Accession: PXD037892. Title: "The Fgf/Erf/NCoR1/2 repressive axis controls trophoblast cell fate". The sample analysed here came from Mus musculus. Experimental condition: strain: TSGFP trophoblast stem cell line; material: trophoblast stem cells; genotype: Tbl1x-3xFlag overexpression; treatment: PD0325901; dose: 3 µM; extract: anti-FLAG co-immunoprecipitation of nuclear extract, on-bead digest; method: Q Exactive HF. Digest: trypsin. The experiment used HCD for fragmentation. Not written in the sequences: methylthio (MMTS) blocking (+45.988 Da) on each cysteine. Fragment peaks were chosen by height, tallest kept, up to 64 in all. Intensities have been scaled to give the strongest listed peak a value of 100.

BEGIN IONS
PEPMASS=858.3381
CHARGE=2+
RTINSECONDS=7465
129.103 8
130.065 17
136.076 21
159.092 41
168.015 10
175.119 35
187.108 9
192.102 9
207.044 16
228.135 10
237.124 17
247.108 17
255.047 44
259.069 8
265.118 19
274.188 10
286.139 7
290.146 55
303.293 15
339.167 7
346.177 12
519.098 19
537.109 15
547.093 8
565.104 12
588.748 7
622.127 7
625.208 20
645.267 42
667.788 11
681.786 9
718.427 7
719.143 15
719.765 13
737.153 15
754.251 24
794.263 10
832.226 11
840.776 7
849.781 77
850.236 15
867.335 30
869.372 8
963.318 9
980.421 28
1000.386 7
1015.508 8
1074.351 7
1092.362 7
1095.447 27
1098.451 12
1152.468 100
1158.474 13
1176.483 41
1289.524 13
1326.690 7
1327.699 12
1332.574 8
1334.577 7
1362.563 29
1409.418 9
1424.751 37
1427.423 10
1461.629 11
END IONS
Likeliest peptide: YTVQDESHSEWVSC
Est. probability: 0.85
Runners-up: none found
Modifications: only the fixed ones
Molecular formula: C72H102N18O27S2
Mass error: +0.8 ppm
Intensity explained: 25%
Cleavages seen: 5 of 13
Source protein: Small ribosomal subunit protein RACK1 (Rack1, P68040)
Residues: 140-153
Protein's organism: Mus musculus
Measured neutral mass: 1714.662 Da
Cleavage: one end was not made by the enzyme
Peaks accounted for:
136.076  immonium Y
159.092  immonium W
168.015  y1
237.124  a2
247.108  b2-18
255.047  y2
265.118  b2
346.177  b3-18
588.748  b10(2+)
681.786  b11(2+)
1158.474  b10-18
1176.483  b10
1334.577  a11
1362.563  b11
1461.629  b12